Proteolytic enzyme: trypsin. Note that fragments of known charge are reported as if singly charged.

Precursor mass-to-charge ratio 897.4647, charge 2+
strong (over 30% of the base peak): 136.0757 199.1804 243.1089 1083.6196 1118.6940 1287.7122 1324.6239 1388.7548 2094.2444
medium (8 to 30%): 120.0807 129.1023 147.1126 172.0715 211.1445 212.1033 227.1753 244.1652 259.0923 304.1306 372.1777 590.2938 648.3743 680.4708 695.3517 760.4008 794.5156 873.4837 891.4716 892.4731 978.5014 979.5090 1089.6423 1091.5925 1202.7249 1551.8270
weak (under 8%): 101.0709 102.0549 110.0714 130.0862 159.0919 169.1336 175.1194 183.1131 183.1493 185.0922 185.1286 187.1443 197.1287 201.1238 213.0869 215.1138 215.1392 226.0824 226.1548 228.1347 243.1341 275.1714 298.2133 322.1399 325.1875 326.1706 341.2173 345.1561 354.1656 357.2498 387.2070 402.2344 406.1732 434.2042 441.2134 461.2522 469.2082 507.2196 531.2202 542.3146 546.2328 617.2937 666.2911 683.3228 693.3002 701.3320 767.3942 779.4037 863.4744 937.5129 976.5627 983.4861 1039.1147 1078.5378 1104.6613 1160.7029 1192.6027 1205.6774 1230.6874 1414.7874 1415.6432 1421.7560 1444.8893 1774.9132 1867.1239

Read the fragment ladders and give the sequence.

Precursor m/z = 897.4647, charge = 2+, neutral mass = 1792.915 Da.

Here is the y series, read from the C-terminus and starting from water plus a proton (19.018):
y1 147.1126: +128.0948 = K
y2 275.1714: +128.0588 = Q
y3 461.2522: +186.0808 = W
y4 590.2938: +129.0416 = E
y6 760.4008: +170.1070 = perhaps A + V, or G + L/I (order unknown)
y7 873.4837: +113.0829 = L/I
y9 1083.6196: +210.1359 = perhaps L/I + P (order unknown)
y10 1230.6874: +147.0678 = F
y11 1287.7122: +57.0248 = G
y12 1388.7548: +101.0426 = T
y13 1551.8270: +163.0722 = Y
Mass difference, last y ion to MH+: 242.10 = perhaps N + Q (order unknown)

b fragments, read from the N-terminus, starting with one proton (1.007):
b2 172.0715: +171.0642 = perhaps G + N (order unknown)
b3 243.1089: +71.0374 = A
b4 406.1732: +163.0643 = Y
b5 507.2196: +101.0464 = T

That gives <171.0642>AYTGF<210.1359>L<170.1070>EWQK; these steps do not settle the rest. Any L could be I.

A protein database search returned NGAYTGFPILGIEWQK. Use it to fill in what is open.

171.0642 = NG (calculated 171.064)
210.1359 = PI (calculated 210.137)
170.1070 = GI (calculated 170.106)
The peptide's calculated mass is 1792.915 Da.

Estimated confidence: near certain
Ion assignments: 147.1126 y1, 275.1714 y2, 461.2522 y3, 590.2938 y4, 760.4008 y6, 873.4837 y7, 1083.6196 y9, 542.3146 y9²⁺, 1230.6874 y10, 1287.7122 y11, 1388.7548 y12, 1551.8270 y13, 172.0715 b2, 243.1089 b3, 406.1732 b4, 507.2196 b5, 129.1023 y1-H2O, 130.0862 y1-NH3, 226.0824 b3-NH3, 546.2328 b6-H2O, 693.3002 b7-H2O, 215.1138 a3, 304.1306 internal-YTG-H2O, 322.1399 internal-YTG, 469.2082 internal-YTGF, 101.0709 imm. Q, 102.0549 imm. E, 120.0807 imm. F, 136.0757 imm. Y, 159.0919 imm. W